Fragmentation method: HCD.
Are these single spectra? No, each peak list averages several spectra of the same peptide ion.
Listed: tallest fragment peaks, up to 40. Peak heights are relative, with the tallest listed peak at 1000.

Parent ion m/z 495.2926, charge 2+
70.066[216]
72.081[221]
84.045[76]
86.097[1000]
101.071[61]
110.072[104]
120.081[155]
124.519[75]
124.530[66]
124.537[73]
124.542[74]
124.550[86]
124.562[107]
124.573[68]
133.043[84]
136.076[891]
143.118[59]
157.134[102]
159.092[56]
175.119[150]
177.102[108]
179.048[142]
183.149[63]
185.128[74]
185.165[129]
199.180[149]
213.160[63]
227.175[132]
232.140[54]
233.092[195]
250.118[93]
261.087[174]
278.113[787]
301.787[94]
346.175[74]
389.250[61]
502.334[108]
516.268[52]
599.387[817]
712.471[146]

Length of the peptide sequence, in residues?
Length: 8 residues.

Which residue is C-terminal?
R = arginine.

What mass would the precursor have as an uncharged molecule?
988.571 Da, from (m/z − 1.00728) × 2.

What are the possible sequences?
YNLPLTIR [very strong]

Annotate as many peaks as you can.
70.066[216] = imm. P
72.081[221] = ?
84.045[76] = ?
86.097[1000] = imm. L/I
101.071[61] = ?
110.072[104] = ?
120.081[155] = ?
124.519[75] = ?
124.530[66] = ?
124.537[73] = ?
124.542[74] = ?
124.550[86] = ?
124.562[107] = ?
124.573[68] = ?
133.043[84] = ?
136.076[891] = imm. Y
143.118[59] = ?
157.134[102] = ?
159.092[56] = ?
175.119[150] = y1
177.102[108] = ?
179.048[142] = ?
183.149[63] = ?
185.128[74] = ?
185.165[129] = ?
199.180[149] = ?
213.160[63] = ?
227.175[132] = ?
232.140[54] = ?
233.092[195] = ?
250.118[93] = a2
261.087[174] = b2-NH3
278.113[787] = b2
301.787[94] = ?
346.175[74] = ?
389.250[61] = y3
502.334[108] = y4
516.268[52] = ?
599.387[817] = y5
712.471[146] = y6

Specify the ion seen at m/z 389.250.
m/z 389.250 represents y3, namely the last 3 residues (TIR), charge 1+.

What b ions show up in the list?
b2.

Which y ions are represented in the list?
y1, y3, y4, y5 and y6.

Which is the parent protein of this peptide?
High-affinity choline transport protein (betT, P0ABC9), residues 168 to 175.